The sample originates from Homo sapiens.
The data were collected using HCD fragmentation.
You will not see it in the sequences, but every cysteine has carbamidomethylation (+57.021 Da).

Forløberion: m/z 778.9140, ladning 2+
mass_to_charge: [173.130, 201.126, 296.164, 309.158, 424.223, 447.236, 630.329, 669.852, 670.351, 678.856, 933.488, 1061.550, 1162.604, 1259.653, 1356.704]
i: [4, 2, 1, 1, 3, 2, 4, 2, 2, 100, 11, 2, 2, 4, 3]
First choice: TVPPTQPFLEGGGTR
How sure: 90%
Modified residues: none
Calculated mass: 1555.7995 Da
Matched intensity: 99%
Cleavages seen: 6 of 14
Precursor neutral mass: 1555.813 Da
Matched peaks: a2 = 173.130 | b2 = 201.126 | int. PPT = 296.164 | int. PPTQ = 424.223 | y5 = 447.236 | y12^2+ = 630.329 | y13-H2O^2+ = 669.852 | y13-H2O^2+ iso1 = 670.351 | y13^2+ = 678.856 | y9 = 933.488 | y10 = 1061.550 | y11 = 1162.604 | y12 = 1259.653 | y13 = 1356.704